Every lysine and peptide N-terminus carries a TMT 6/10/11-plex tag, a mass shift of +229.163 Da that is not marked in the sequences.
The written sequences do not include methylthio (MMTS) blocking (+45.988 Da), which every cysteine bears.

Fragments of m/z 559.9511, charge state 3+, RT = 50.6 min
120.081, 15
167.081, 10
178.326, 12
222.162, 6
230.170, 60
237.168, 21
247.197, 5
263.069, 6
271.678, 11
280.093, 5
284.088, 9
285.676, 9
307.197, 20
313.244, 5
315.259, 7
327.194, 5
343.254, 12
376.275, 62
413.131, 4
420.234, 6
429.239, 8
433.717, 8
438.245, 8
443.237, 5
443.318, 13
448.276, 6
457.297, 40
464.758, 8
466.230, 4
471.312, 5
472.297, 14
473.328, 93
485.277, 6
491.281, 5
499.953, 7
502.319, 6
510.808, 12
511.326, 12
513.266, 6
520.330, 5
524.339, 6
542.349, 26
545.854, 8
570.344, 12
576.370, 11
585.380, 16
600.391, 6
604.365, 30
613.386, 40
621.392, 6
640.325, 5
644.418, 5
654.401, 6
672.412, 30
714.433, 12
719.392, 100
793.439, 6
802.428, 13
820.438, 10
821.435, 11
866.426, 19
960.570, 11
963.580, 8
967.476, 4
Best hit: LNFDM(ox)TAS(ph)PK
Match confidence: 0.99
PTMs: oxidation on M5 and phosphorylation on S8 | Precursor mass error: +3.8 ppm | Explained intensity: 63% | Precursor neutral mass: 1676.831 Da | Order not shown by the fragments: none
Peaks accounted for:
- 120.081: imm. F
- 230.170: tag ion
- 237.168: y(2)++
- 263.069: internal DM(ox)
- 271.678: y(3)-H3PO4++
- 307.197: y(4)-H3PO4++
- 315.259: a(1)+
- 343.254: b(1)+
- 376.275: y(1)+
- 457.297: b(2)+
- 473.328: y(2)+
- 542.349: y(3)-H3PO4+
- 576.370: a(3)+
- 604.365: b(3)+
- 613.386: y(4)-H3PO4+
- 640.325: y(3)+
- 714.433: y(5)-H3PO4+
- 719.392: b(4)+
- 802.428: b(5)-CH4SO+
- 866.426: b(5)+
- 967.476: b(6)+

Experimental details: The sample is from Mus musculus. Conditions of this sample: strain: C57BL/6J; material: quadriceps muscle; extract: TiO2 phosphopeptide enrichment (acetyl-lysine flow-through); sex: male; mixed groups: young, aged, aged + Corylin, pooled reference. The peptides result from digestion with trypsin. The measurements were made on Orbitrap Fusion Lumos.